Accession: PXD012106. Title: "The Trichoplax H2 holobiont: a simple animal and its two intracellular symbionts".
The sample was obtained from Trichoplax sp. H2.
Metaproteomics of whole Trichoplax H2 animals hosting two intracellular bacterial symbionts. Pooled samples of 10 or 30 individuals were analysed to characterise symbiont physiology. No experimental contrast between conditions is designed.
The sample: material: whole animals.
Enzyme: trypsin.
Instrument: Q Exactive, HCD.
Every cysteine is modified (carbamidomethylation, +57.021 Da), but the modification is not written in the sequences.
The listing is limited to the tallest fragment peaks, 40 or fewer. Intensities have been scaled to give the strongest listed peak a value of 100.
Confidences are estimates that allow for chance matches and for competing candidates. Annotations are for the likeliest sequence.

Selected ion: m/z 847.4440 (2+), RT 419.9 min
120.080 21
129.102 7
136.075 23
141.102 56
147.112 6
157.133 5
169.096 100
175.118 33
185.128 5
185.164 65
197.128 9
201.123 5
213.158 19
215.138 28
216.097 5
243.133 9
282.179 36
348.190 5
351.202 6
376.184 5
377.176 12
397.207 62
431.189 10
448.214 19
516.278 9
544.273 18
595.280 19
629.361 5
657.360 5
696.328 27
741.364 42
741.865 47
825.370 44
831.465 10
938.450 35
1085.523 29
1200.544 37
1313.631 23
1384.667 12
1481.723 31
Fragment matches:
| m/z | ion |
|---|---|
| 175.118 | y1 |
| 377.176 | y3 |
| 448.214 | y4 |
| 595.280 | y5 |
| 696.328 | y6 |
| 825.370 | y7 |
| 938.450 | y8 |
| 1085.523 | y9 |
| 1200.544 | y10 |
| 1313.631 | y11 |
| 1384.667 | y12 |
| 1481.723 | y13 |
| 741.364 | y13^2 |
| 213.158 | b2 |
| 431.189 | y4-NH3 |
| 185.164 | a2 |
| 141.102 | internal PA-CO |
| 157.133 | internal AL-CO |
| 169.096 | internal PA |
| 185.128 | internal AL |
| 215.138 | internal LE-CO |
| 243.133 | internal LE |
| 282.179 | internal IPA |
| 376.184 | internal LDF |
| 397.207 | internal PALD |
| 544.273 | internal PALDF |
| 657.360 | internal PALDFL |
| 120.080 | imm(F) |
| 741.865 | y13^2 iso1 |
Proposed peptides:
1) VIPALDFLETFASDR: 99%
Elemental formula: C78H120N18O24
Calculated monoisotopic mass: 1692.8723 Da
Mass error: +0.7 ppm
Explained intensity: 90%
Bonds covered: 12 of 14
Protein: Protein N-terminal glutamine amidohydrolase (TRIADDRAFT_52358, B3RI27)
Location: 169-183
Observed mass: 1692.873 Da